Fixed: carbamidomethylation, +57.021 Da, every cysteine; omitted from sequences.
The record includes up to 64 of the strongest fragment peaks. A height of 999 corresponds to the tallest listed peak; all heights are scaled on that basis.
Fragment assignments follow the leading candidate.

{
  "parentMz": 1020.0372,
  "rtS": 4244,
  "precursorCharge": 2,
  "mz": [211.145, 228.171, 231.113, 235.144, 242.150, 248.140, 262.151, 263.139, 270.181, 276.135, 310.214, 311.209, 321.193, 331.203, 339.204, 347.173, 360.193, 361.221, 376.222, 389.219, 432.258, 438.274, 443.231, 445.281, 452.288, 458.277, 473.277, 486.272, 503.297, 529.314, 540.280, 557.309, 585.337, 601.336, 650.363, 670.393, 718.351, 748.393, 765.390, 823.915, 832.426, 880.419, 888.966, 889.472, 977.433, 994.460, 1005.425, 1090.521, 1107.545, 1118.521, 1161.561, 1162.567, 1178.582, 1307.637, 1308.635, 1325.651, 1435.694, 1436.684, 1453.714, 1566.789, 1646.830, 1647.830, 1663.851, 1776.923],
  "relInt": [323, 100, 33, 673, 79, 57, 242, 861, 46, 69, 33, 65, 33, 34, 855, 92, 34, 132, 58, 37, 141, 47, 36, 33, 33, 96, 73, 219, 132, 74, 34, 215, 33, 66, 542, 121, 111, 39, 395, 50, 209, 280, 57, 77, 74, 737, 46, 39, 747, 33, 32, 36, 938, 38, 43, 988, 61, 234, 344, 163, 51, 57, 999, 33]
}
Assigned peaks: 262.151 y2 +SR | 361.221 y3 +V | 432.258 y4 +A | 503.297 y5 +A | 650.363 y6 +F | 765.390 y7 +D | 880.419 y8 +D | 994.460 y9 +N | 1107.545 y10 +L | 1178.582 y11 +A | 1325.651 y12 +F | 1453.714 y13 +Q | 1566.789 y14 +L | 1663.851 y15 +P | 832.426 y15++ | 1776.923 y16 +I | 888.966 y16++ | 263.139 b2 +VY | 376.222 b3 +I | 473.277 b4 +P | 486.272 y5-NH3 | 977.433 y9-NH3 | 1090.521 y10-NH3 | 1161.561 y11-NH3 | 1307.637 y12-H2O | 1308.635 y12-NH3 | 1435.694 y13-H2O | 1436.684 y13-NH3 | 718.351 y13-H2O++ | 1646.830 y15-NH3 | 823.915 y15-NH3++ | 235.144 a2 | 445.281 a4 | 211.145 internal IP | 242.150 internal LQ | 248.140 internal QF-CO | 276.135 internal QF | 339.204 internal PLQ | 347.173 internal QFA | 389.219 internal LQF | 452.288 internal IPLQ | 557.309 internal PLQFA | 670.393 internal PLQFAL | 889.472 y16++ M+1 | 1162.567 y11-NH3 M+1 | 1647.830 y15-NH3 M+1
Best candidate: VYIPLQFALNDDFAAVSR [99%]
Mods: none; Chemical formula: C95H143N23O27; Precursor error: +3.7 ppm; Intensity explained: 93%; Order taken from the database: V1-Y2, S17-R18

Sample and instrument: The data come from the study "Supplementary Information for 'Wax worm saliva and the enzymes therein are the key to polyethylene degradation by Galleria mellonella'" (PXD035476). This sample is of Galleria mellonella origin. Saliva diluted in Tris-Cl/NaCl/DTT/glycerol buffer; tryptic peptides separated on Easy-nLC 1000 with PepMap C18 (15 cm), 60 min gradient; Q Exactive HF, data-dependent top-15 HCD, positive mode; Sequest/Proteome Discoverer search. Experimental condition: material: saliva; time: larva; medium: beeswax. The enzyme used for digestion was trypsin. Source instrument: Q Exactive HF.